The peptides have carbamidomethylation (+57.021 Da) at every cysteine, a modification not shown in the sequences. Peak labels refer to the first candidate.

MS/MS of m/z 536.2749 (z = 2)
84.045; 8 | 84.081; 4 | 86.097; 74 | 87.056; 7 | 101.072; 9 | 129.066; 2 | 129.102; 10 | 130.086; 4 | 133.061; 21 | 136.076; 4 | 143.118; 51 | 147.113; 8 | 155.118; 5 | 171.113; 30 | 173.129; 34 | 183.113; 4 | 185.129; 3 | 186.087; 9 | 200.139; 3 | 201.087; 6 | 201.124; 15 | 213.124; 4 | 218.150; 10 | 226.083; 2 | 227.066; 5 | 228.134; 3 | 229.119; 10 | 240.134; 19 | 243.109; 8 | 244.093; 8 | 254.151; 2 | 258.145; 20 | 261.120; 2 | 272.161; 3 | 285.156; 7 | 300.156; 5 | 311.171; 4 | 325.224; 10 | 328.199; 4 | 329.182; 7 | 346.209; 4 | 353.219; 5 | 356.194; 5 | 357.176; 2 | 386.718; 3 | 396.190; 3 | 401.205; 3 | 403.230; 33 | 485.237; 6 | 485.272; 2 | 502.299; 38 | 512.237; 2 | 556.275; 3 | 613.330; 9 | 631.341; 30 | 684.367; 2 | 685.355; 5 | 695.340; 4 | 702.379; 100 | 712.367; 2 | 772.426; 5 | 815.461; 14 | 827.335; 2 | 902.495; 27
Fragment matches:
- imm(E-H2O), 84.045
- imm(L/I), 86.097
- imm(N), 87.056
- imm(Q), 101.072
- y1, 133.061
- a2, 143.118
- b2, 171.113
- internal GLG, 228.134
- y2-H2O, 243.109
- y2-NH3, 244.093
- y2, 261.120
- internal GLGQ, 356.194
- a7, 684.367
- b7-NH3, 695.340
- b7, 712.367
Leading candidate: LGLGQENVQN
Reliability: 90%
Lower-ranked matches: none found
Modified residues: none
Share of listed intensity explained: 31%
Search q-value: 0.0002
Precursor neutral mass: 1070.535 Da
Order not shown by the fragments: L1-G2, L3-N7
Probable second peptide in the scan: GLSIAEVGQAK, 2+, precursor 536.80. Ions: y1 147.113, y2 218.150, b3 258.145, y3 346.209, y4 403.230, y5 502.299, y6 631.341, y7 702.379, y8 815.461, y9 902.495

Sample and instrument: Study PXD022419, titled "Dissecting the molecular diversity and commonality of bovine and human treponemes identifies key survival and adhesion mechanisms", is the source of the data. Recorded for this sample: organism: Treponema phagedenis; material: cell pellet. Digestion enzyme: trypsin. The spectra were recorded on Q Exactive.